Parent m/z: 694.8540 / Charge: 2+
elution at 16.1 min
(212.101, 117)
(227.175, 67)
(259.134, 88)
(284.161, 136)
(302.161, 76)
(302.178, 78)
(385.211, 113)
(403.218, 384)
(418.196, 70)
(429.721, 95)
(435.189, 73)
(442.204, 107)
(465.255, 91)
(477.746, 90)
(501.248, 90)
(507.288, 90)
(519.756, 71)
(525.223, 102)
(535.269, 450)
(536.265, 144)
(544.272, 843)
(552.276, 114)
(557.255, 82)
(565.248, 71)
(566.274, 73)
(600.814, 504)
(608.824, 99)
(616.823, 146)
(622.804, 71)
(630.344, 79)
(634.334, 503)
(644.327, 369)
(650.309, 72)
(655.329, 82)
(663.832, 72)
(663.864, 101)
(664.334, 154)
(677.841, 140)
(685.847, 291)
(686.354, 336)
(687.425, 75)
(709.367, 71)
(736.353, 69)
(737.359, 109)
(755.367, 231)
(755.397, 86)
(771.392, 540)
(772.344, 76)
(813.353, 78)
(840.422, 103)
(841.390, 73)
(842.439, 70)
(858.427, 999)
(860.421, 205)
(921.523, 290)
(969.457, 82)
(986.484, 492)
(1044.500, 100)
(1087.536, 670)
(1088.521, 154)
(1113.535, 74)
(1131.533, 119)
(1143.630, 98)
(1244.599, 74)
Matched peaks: {"284.161": "b3-H2O", "385.211": "b4-H2O", "403.218": "b4", "429.721": "y7++", "535.269": "y4", "544.272": "y9++", "600.814": "y10++", "634.334": "y5", "644.327": "y11++", "685.847": "precursor-H2O++", "686.354": "precursor-H2O++ isotope", "737.359": "b7-H2O", "755.367": "b7", "771.392": "y6", "840.422": "y7-H2O", "841.390": "y7-NH3", "858.427": "y7", "969.457": "y8-NH3", "986.484": "y8", "1087.536": "y9", "1113.535": "b10"}
Likeliest peptide: TSITQSHVC[Carbamidomethyl]VTR, secure, 99%
Mods: carbamidomethylation on C9 | Formula: C56H97N19O20S | Calculated mass: 1387.6878 Da | Precursor mass error: +4.1 ppm | Matched intensity: 63% | Order not shown by the fragments: C9-V10, T11-R12

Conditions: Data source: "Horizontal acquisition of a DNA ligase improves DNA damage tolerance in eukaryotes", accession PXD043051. This one is from Adineta vaga. Experimental condition: material: whole animal soluble protein extract. The proteins were cleaved with trypsin. Measured on timsTOF Pro.